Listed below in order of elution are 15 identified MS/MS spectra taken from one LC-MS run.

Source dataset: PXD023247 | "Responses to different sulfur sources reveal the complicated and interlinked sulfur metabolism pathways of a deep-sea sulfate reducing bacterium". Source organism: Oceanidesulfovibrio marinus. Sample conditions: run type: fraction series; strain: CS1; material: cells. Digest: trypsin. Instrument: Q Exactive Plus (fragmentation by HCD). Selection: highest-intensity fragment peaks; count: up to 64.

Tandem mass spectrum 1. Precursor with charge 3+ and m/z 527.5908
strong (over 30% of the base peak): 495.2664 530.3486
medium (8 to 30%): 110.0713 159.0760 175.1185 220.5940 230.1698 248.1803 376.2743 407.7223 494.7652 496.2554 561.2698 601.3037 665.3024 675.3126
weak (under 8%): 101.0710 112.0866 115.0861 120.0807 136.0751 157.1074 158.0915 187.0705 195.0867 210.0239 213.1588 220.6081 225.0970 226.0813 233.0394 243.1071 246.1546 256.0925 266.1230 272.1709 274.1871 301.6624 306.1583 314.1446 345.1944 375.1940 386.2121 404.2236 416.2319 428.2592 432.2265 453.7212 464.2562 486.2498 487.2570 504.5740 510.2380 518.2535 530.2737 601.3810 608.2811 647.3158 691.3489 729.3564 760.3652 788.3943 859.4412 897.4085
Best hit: [TMT6plex]-DSENLQGGM[Oxidation]ASAR
Match probability: 99%
Could also be: n/a
PTMs: a TMT 6/10/11-plex tag on the N-terminus and oxidation on M9; Calculated mass: 1579.7463 Da; Neutral mass: 1579.751 Da; Stretches of unproven order: G8-M9, A10-S11
Interpreted peaks:
m/z 175.12: y1
m/z 246.15: y2
m/z 404.22: y4
m/z 608.28: y6
m/z 665.30: y7
m/z 453.72: y9^2
m/z 345.19: b1
m/z 432.23: b2
m/z 561.27: b3
m/z 675.31: b4
m/z 788.39: b5
m/z 157.11: y1-H2O
m/z 158.09: y1-NH3
m/z 386.21: y4-H2O
m/z 487.26: y5-CH4SO
m/z 601.30: y7-CH4SO
m/z 729.36: y8-CH4SO
m/z 647.32: a4
m/z 101.07: imm Q
m/z 112.09: imm R-NH3
m/z 230.17: cleaved tag

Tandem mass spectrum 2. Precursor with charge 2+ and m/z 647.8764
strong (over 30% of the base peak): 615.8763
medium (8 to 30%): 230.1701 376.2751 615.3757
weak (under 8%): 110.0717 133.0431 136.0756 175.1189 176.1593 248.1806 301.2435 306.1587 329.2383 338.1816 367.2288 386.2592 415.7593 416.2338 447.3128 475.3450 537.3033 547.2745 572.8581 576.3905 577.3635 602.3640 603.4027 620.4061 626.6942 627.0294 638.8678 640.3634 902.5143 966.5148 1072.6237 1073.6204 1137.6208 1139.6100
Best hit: [TMT6plex]-VGGM[Oxidation]ETVK[TMT6plex]
Match probability: 90%
Could also be: n/a
PTMs: a TMT 6/10/11-plex tag on the N-terminus, oxidation on M4 and a TMT 6/10/11-plex tag on K8; Calculated mass: 1293.7368 Da; Neutral mass: 1293.738 Da; Stretches of unproven order: G3-E5
Interpreted peaks:
m/z 376.28: y1
m/z 475.35: y2
m/z 576.39: y3
m/z 966.51: y7
m/z 329.24: b1
m/z 386.26: b2
m/z 902.51: y7-CH4SO
m/z 301.24: a1
m/z 615.88: precursor-CH4SO^2
m/z 638.87: precursor-H2O^2
m/z 230.17: cleaved tag

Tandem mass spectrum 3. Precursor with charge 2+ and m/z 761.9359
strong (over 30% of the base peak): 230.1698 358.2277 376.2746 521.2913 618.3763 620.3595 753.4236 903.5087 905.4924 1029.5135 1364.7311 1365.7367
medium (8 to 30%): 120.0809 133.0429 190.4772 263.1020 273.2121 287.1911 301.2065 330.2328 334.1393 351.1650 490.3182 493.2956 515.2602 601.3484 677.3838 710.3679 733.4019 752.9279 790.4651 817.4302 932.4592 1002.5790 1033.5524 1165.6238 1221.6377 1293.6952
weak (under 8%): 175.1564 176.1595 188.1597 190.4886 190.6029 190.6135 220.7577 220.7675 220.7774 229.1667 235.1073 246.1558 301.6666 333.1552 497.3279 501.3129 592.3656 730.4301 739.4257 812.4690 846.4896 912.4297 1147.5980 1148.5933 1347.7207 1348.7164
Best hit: [TMT6plex]-GAYVGIDQNK[TMT6plex]
Match probability: 99%
Could also be: n/a
PTMs: a TMT 6/10/11-plex tag on the N-terminus and a TMT 6/10/11-plex tag on K10; Calculated mass: 1521.8557 Da; Protein match: Helix-turn-helix transcriptional regulator (DQK91_01655, A0A6P1ZLK0); Position in protein: 156-165; Neutral mass: 1521.857 Da; Stretches of unproven order: none
Interpreted peaks:
m/z 376.27: y1
m/z 490.32: y2
m/z 618.38: y3
m/z 733.40: y4
m/z 846.49: y5
m/z 903.51: y6
m/z 1002.58: y7
m/z 287.19: b1
m/z 358.23: b2
m/z 521.29: b3
m/z 620.36: b4
m/z 677.38: b5
m/z 790.47: b6
m/z 905.49: b7
m/z 1033.55: b8
m/z 1147.60: b9
m/z 601.35: y3-NH3
m/z 330.23: a2
m/z 493.30: a3
m/z 592.37: a4
m/z 752.93: precursor-H2O^2
m/z 753.42: precursor-NH3^2
m/z 235.11: internal AY
m/z 230.17: cleaved tag
m/z 1148.59: b9 isotope

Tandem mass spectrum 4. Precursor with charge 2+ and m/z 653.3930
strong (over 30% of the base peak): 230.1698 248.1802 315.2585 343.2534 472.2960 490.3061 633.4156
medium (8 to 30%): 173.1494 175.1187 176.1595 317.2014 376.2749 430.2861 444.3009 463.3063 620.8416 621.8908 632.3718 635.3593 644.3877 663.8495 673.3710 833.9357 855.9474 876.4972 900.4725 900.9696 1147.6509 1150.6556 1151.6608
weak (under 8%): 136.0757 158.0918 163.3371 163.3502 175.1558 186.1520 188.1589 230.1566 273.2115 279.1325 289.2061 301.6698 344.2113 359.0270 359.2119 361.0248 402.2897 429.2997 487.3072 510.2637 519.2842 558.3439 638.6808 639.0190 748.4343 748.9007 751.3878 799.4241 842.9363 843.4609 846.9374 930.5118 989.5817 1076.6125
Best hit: [TMT6plex]-SLGADGLSK[TMT6plex]
Match probability: 99%
Could also be: n/a
PTMs: a TMT 6/10/11-plex tag on the N-terminus and a TMT 6/10/11-plex tag on K9; Calculated mass: 1304.7706 Da; Neutral mass: 1304.771 Da; Stretches of unproven order: G6-L7
Interpreted peaks:
m/z 376.27: y1
m/z 463.31: y2
m/z 633.42: y4
m/z 748.43: y5
m/z 876.50: y7
m/z 989.58: y8
m/z 317.20: b1
m/z 430.29: b2
m/z 487.31: b3
m/z 558.34: b4
m/z 673.37: b5
m/z 930.51: b8
m/z 289.21: a1
m/z 402.29: a2
m/z 644.39: precursor-H2O^2
m/z 230.17: cleaved tag

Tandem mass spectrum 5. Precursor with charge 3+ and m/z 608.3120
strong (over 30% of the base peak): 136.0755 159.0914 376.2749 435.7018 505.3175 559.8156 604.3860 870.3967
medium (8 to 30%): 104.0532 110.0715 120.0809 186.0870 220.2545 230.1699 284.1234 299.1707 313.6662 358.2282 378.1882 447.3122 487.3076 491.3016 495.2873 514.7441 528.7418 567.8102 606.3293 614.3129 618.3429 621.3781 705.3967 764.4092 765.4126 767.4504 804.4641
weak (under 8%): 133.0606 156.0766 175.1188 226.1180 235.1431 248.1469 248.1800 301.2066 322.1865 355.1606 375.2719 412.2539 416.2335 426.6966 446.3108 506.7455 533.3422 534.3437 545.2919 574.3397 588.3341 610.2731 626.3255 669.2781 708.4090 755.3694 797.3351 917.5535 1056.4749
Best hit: [TMT6plex]-QHMEDWYVEK[TMT6plex]
Match probability: 99%
Could also be: n/a
PTMs: a TMT 6/10/11-plex tag on the N-terminus and a TMT 6/10/11-plex tag on K10; Calculated mass: 1821.9126 Da; Neutral mass: 1821.914 Da; Stretches of unproven order: none
Interpreted peaks:
m/z 376.27: y1
m/z 505.32: y2
m/z 604.39: y3
m/z 767.45: y4
m/z 358.23: b1
m/z 495.29: b2
m/z 248.15: b2^2
m/z 626.33: b3
m/z 313.67: b3^2
m/z 755.37: b4
m/z 378.19: b4^2
m/z 870.40: b5
m/z 435.70: b5^2
m/z 1056.47: b6
m/z 528.74: b6^2
m/z 610.27: b7^2
m/z 487.31: y2-H2O
m/z 426.70: b5-H2O^2
m/z 104.05: imm M
m/z 110.07: imm H
m/z 136.08: imm Y
m/z 159.09: imm W
m/z 230.17: cleaved tag

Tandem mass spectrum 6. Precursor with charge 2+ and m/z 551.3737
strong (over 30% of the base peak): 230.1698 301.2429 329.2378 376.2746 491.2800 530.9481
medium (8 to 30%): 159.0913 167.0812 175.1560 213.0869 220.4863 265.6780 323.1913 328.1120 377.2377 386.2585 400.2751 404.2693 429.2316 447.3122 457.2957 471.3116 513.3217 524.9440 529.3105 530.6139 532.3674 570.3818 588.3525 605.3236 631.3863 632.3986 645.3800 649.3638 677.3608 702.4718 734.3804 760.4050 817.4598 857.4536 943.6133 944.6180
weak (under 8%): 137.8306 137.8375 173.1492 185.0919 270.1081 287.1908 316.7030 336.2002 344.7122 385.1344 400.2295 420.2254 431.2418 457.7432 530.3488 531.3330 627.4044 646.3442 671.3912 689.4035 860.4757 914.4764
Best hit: [TMT6plex]-GLAVGVK[TMT6plex]
Match probability: 90%
Could also be: n/a
PTMs: a TMT 6/10/11-plex tag on the N-terminus and a TMT 6/10/11-plex tag on K7; Calculated mass: 1100.7323 Da; Protein match: Ferrous iron transport protein A (DQK91_19655, A0A6P1ZES1); Position in protein: 10-16; Neutral mass: 1100.733 Da; Stretches of unproven order: none
Interpreted peaks:
m/z 376.27: y1
m/z 532.37: y3
m/z 702.47: y5
m/z 287.19: b1
m/z 400.28: b2
m/z 471.31: b3
m/z 570.38: b4
m/z 627.40: b5
m/z 230.17: cleaved tag

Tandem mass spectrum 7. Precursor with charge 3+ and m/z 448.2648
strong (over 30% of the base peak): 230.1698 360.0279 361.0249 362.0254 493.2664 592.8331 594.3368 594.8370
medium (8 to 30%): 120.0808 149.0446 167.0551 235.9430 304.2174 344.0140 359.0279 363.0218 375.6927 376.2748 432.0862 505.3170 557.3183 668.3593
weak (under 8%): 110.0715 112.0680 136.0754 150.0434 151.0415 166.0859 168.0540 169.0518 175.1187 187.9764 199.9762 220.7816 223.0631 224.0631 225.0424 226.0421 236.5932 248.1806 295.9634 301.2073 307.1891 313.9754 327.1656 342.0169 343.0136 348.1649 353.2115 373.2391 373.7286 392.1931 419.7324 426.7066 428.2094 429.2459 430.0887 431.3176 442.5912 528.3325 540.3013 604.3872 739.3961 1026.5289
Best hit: [TMT6plex]-FYQAVEK[TMT6plex]
Match probability: 90%
Could also be: n/a
PTMs: a TMT 6/10/11-plex tag on the N-terminus and a TMT 6/10/11-plex tag on K7; Calculated mass: 1341.7698 Da; Protein match: DUF1737 domain-containing protein (DQK91_21050, A0A6P1ZC29); Position in protein: 57-63; Neutral mass: 1341.773 Da; Stretches of unproven order: F1-Y2
Interpreted peaks:
m/z 376.27: y1
m/z 505.32: y2
m/z 604.39: y3
m/z 540.30: b2
m/z 668.36: b3
m/z 739.40: b4
m/z 442.59: precursor-NH3^3
m/z 120.08: imm F
m/z 136.08: imm Y
m/z 230.17: cleaved tag

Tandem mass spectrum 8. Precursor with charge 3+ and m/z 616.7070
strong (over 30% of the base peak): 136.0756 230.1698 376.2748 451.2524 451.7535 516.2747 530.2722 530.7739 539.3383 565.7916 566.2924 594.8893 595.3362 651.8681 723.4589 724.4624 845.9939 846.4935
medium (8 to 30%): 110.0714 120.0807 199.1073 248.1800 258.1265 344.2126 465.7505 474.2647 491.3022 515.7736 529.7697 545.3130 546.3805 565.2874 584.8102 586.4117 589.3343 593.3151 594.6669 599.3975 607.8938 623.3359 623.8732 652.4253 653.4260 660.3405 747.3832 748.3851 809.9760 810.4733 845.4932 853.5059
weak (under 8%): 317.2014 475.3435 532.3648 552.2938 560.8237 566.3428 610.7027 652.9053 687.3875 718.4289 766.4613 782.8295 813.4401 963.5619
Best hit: [TMT6plex]-SLDDLK[TMT6plex]GDAVK[TMT6plex]
Match probability: 99%
Could also be: n/a
PTMs: a TMT 6/10/11-plex tag on the N-terminus, a TMT 6/10/11-plex tag on K6 and a TMT 6/10/11-plex tag on K11; Calculated mass: 1847.0973 Da; Protein match: Molybdate ABC transporter substrate-binding protein (modA, A0A6P1ZHP4); Position in protein: 124-134; Neutral mass: 1847.099 Da; Stretches of unproven order: L2-D3, L5-K6, G7-D8
Interpreted peaks:
m/z 376.27: y1
m/z 475.34: y2
m/z 546.38: y3
m/z 718.43: y5
m/z 594.89: y7^2
m/z 766.46: y10^2
m/z 317.20: b1
m/z 545.31: b3
m/z 660.34: b4
m/z 651.87: b8^2
m/z 687.39: b9^2
m/z 610.70: precursor-H2O^3
m/z 230.17: cleaved tag

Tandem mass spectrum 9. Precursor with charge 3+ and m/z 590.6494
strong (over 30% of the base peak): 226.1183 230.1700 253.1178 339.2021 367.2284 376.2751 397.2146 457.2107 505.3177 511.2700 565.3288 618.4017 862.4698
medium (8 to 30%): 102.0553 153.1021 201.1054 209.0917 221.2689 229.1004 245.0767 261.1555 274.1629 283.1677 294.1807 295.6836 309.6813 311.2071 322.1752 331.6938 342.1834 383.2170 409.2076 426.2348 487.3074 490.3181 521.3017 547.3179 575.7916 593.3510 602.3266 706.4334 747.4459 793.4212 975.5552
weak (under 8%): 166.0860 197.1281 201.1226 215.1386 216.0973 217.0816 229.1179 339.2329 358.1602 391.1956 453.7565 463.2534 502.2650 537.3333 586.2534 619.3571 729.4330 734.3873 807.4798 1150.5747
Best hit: [TMT6plex]-YLSLTNDDENK[TMT6plex]
Match probability: 90%
Could also be: n/a
PTMs: a TMT 6/10/11-plex tag on the N-terminus and a TMT 6/10/11-plex tag on K11; Calculated mass: 1768.9249 Da; Neutral mass: 1768.926 Da; Stretches of unproven order: Y1-S3, N6-D7
Interpreted peaks:
m/z 376.28: y1
m/z 490.32: y2
m/z 619.36: y3
m/z 734.39: y4
m/z 593.35: b3
m/z 706.43: b4
m/z 807.48: b5
m/z 102.06: imm E
m/z 230.17: cleaved tag
Probably mixed in: [TMT6plex]-HPTPMLDELEK[TMT6plex], 3+, precursor 590.00. Ions: y2 505.32, b3 565.33, y3 618.40, y4 747.45, b5 793.42, y5 862.47, y6 975.56, b8 1150.57

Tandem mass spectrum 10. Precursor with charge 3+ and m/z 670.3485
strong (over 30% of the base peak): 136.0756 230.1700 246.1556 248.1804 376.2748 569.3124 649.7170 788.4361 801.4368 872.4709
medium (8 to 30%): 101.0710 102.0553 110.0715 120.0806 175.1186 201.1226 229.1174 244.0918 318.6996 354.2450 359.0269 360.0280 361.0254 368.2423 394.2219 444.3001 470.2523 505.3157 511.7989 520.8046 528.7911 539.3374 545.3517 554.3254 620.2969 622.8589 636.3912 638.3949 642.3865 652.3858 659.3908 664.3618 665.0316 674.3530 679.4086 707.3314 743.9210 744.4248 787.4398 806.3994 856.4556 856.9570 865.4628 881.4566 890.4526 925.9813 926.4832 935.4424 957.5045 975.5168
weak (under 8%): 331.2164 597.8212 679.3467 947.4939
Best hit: [TMT6plex]-SEIDLSTVEVSSTADAR
Match probability: 99%
Could also be: n/a
PTMs: a TMT 6/10/11-plex tag on the N-terminus; Calculated mass: 2008.0163 Da; Protein match: Sulfurtransferase TusA family protein (DQK91_16360, A0A6P1ZDI1); Position in protein: 2-18; Neutral mass: 2008.024 Da; Stretches of unproven order: S1-D4, S6-T7, S12-D15
Interpreted peaks:
m/z 175.12: y1
m/z 246.16: y2
m/z 620.30: y6
m/z 707.33: y7
m/z 806.40: y8
m/z 935.44: y9
m/z 674.35: b4
m/z 787.44: b5
m/z 975.52: b7
m/z 856.46: b6-H2O
m/z 957.50: b7-H2O
m/z 102.06: imm E
m/z 230.17: cleaved tag

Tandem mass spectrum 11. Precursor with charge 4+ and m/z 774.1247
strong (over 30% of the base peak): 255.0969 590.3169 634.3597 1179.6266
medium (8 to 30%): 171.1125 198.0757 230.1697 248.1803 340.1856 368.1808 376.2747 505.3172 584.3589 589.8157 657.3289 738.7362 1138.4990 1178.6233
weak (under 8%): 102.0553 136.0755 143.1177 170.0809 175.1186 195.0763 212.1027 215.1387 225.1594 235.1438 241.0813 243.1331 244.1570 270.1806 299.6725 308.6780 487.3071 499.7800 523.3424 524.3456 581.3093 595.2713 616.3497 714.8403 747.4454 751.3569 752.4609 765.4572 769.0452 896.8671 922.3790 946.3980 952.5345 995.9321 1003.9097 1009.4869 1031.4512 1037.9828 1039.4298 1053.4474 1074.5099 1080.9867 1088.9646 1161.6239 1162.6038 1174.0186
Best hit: [TMT6plex]-VAVYGC[Carbamidomethyl]GDSSYTHFC[Carbamidomethyl]GAVDAIEEK[TMT6plex]
Match probability: 90%
Could also be: n/a
PTMs: a TMT 6/10/11-plex tag on the N-terminus, carbamidomethylation on C6, carbamidomethylation on C15 and a TMT 6/10/11-plex tag on K24; Calculated mass: 3092.4625 Da; Protein match: Flavodoxin (DQK91_10335, A0A6P1ZH82); Position in protein: 88-111; Neutral mass: 3092.470 Da; Stretches of unproven order: V1-G16
Interpreted peaks:
m/z 376.27: y1
m/z 505.32: y2
m/z 634.36: y3
m/z 747.45: y4
m/z 995.93: b16^2
m/z 1031.45: b17^2
m/z 1080.99: b18^2
m/z 1138.50: b19^2
m/z 1174.02: b20^2
m/z 487.31: y2-H2O
m/z 244.16: y2-H2O^2
m/z 616.35: y3-H2O
m/z 308.68: y3-H2O^2
m/z 102.06: imm E
m/z 136.08: imm Y
m/z 230.17: cleaved tag

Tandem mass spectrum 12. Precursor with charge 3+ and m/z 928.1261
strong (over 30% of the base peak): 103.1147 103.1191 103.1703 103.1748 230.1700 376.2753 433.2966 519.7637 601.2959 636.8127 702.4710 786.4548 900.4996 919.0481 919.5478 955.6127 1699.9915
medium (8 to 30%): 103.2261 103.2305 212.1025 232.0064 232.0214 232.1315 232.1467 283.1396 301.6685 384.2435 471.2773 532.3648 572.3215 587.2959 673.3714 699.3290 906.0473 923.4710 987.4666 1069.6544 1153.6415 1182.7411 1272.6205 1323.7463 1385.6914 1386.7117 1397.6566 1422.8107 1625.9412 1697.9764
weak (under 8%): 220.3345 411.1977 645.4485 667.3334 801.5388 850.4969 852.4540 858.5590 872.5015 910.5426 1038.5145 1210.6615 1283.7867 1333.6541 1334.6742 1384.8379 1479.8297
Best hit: [TMT6plex]-WHLGEADYALPNAQGYDEM[Oxidation]K[TMT6plex]
Match probability: 90%
Could also be: n/a
PTMs: a TMT 6/10/11-plex tag on the N-terminus, oxidation on M19 and a TMT 6/10/11-plex tag on K20; Calculated mass: 2781.3474 Da; Neutral mass: 2781.356 Da; Stretches of unproven order: W1-E5, A6-D7, P11-Q14, G15-M19
Interpreted peaks:
m/z 376.28: y1
m/z 987.47: y6
m/z 1397.66: y10
m/z 699.33: y10^2
m/z 852.45: b5
m/z 1038.51: b7
m/z 519.76: b7^2
m/z 601.30: b8^2
m/z 1272.62: b9
m/z 636.81: b9^2
m/z 1385.69: b10
m/z 923.47: y6-CH4SO
m/z 1333.65: y10-CH4SO
m/z 667.33: y10-CH4SO^2
m/z 230.17: cleaved tag

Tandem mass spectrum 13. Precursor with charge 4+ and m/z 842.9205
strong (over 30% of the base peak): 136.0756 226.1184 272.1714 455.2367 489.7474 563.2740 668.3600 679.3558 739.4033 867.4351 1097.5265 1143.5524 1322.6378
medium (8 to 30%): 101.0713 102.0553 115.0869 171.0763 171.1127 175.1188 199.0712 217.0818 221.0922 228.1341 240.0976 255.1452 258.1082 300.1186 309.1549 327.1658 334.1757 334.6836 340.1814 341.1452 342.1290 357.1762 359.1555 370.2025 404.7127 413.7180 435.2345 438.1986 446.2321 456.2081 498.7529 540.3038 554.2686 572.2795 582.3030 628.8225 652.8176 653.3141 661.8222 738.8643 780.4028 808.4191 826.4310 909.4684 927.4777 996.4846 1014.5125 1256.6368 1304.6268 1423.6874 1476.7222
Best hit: [TMT6plex]-FYQASTSELYGLVQETPQTESTPFYPR
Match probability: 99%
Could also be: n/a
PTMs: a TMT 6/10/11-plex tag on the N-terminus; Calculated mass: 3367.6451 Da; Protein match: GDP-mannose 4,6-dehydratase (gmd, A0A6P1ZKI0); Position in protein: 128-154; Neutral mass: 3367.653 Da; Stretches of unproven order: F1-Y2, Y10-G11, L12-E15, P17-Q18
Interpreted peaks:
m/z 175.12: y1
m/z 272.17: y2
m/z 435.23: y3
m/z 582.30: y4
m/z 679.36: y5
m/z 340.18: y5^2
m/z 780.40: y6
m/z 867.44: y7
m/z 996.48: y8
m/z 1097.53: y9
m/z 1322.64: y11
m/z 661.82: y11^2
m/z 1423.69: y12
m/z 540.30: b2
m/z 668.36: b3
m/z 739.40: b4
m/z 826.43: b5
m/z 927.48: b6
m/z 1014.51: b7
m/z 1143.55: b8
m/z 1256.64: b9
m/z 1476.72: b11
m/z 255.15: y2-NH3
m/z 1304.63: y11-H2O
m/z 652.82: y11-H2O^2
m/z 653.31: y11-NH3^2
m/z 808.42: b5-H2O
m/z 909.47: b6-H2O
m/z 171.11: internal GL
m/z 199.07: internal SE-H2O
m/z 217.08: internal SE
m/z 221.09: internal YG
m/z 226.12: internal PQ
m/z 228.13: internal VQ
m/z 240.10: internal QE-H2O
m/z 258.11: internal QE
m/z 309.15: internal TPQ-H2O
m/z 327.17: internal TPQ
m/z 334.18: internal LYG
m/z 341.15: internal QET-H2O
m/z 357.18: internal VQE
m/z 359.16: internal QET
m/z 456.21: internal QETP
m/z 101.07: imm Q
m/z 102.06: imm E
m/z 136.08: imm Y

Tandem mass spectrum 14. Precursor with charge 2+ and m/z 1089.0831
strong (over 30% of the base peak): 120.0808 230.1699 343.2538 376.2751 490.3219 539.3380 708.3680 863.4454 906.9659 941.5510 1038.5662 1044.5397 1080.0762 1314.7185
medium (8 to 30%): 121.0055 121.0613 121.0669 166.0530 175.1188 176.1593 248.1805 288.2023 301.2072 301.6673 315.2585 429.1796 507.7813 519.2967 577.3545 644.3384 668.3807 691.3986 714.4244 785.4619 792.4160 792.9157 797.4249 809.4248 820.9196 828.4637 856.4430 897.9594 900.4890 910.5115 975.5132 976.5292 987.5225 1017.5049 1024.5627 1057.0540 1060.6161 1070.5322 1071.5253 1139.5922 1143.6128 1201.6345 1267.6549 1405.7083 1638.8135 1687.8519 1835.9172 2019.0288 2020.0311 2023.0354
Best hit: [TMT6plex]-LFSNGDLYGALEEYK[TMT6plex]
Match probability: 99%
Could also be: n/a
PTMs: a TMT 6/10/11-plex tag on the N-terminus and a TMT 6/10/11-plex tag on K15; Calculated mass: 2176.1458 Da; Neutral mass: 2176.152 Da; Stretches of unproven order: G5-D6, G9-A10
Interpreted peaks:
m/z 376.28: y1
m/z 539.34: y2
m/z 668.38: y3
m/z 797.42: y4
m/z 910.51: y5
m/z 1038.57: y7
m/z 1201.63: y8
m/z 1314.72: y9
m/z 343.25: b1
m/z 490.32: b2
m/z 577.35: b3
m/z 691.40: b4
m/z 863.45: b6
m/z 976.53: b7
m/z 1139.59: b8
m/z 1267.65: b10
m/z 1638.81: b13
m/z 315.26: a1
m/z 1080.08: precursor-H2O^2
m/z 120.08: imm F
m/z 230.17: cleaved tag

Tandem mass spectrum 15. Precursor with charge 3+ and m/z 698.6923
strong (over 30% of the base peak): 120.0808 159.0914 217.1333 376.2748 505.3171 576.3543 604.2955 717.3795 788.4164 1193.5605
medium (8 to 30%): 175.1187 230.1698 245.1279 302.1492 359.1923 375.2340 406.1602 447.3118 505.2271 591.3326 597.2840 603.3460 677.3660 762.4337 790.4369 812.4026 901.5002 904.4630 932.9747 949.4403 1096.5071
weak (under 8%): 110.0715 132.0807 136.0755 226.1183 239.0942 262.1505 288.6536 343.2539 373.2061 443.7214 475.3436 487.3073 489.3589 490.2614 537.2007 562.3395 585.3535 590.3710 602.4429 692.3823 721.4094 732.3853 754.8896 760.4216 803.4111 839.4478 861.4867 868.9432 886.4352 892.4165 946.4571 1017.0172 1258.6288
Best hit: [TMT6plex]-C[Carbamidomethyl]DVLAIPFGC[Carbamidomethyl]ELDLSR
Match probability: 99%
Could also be: n/a
PTMs: a TMT 6/10/11-plex tag on the N-terminus, carbamidomethylation on C1 and carbamidomethylation on C10; Calculated mass: 2093.0488 Da; Neutral mass: 2093.055 Da; Stretches of unproven order: C1-D2
Interpreted peaks:
m/z 175.12: y1
m/z 262.15: y2
m/z 375.23: y3
m/z 490.26: y4
m/z 603.35: y5
m/z 732.39: y6
m/z 892.42: y7
m/z 949.44: y8
m/z 1096.51: y9
m/z 1193.56: y10
m/z 597.28: y10^2
m/z 505.23: b2
m/z 604.30: b3
m/z 717.38: b4
m/z 788.42: b5
m/z 901.50: b6
m/z 760.42: a5
m/z 217.13: internal PF-CO
m/z 245.13: internal PF
m/z 302.15: internal PFG
m/z 120.08: imm F
m/z 230.17: cleaved tag
Probably mixed in: [TMT6plex]-FVDPDTPWAHLDIAGPAWAEK[TMT6plex], 4+, precursor 699.37. Ions: y1 376.27, y2 505.32, y3 576.35, b3 591.33, y4 762.43, b5 803.41, b6 904.46, b9 1258.63